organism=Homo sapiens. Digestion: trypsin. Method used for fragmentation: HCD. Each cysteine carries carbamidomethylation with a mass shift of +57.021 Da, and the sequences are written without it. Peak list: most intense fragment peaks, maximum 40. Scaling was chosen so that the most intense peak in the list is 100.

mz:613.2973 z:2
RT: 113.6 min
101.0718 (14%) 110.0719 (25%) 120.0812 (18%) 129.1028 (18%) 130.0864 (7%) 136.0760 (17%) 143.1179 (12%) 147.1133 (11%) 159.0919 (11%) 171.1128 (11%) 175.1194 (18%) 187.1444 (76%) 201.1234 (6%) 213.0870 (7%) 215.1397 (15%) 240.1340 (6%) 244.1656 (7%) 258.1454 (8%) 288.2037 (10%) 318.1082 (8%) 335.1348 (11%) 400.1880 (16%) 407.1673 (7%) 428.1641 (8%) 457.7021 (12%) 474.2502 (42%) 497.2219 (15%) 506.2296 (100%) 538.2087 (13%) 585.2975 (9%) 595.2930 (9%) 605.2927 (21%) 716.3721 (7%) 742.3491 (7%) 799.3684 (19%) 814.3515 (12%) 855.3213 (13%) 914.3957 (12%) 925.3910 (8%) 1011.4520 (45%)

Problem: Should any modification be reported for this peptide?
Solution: No reportable modification.

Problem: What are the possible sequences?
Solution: TLPDGHMPAMR
Confidence in the match: 99%
Other contenders: none close

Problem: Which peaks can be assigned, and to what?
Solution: H immonium 110.0719 | y1 175.1194 | a2 187.1444 | internal PD 213.0870 | b2 215.1397 | y7++ 400.1880 | internal PDGH 407.1673 | y8++ 457.7021 | y4 474.2502 | y9-H2O++ 497.2219 | y9++ 506.2296 | internal PDGHM 538.2087 | y5 605.2927 | y6 742.3491 | y7 799.3684 | y8 914.3957 | y9 1011.4520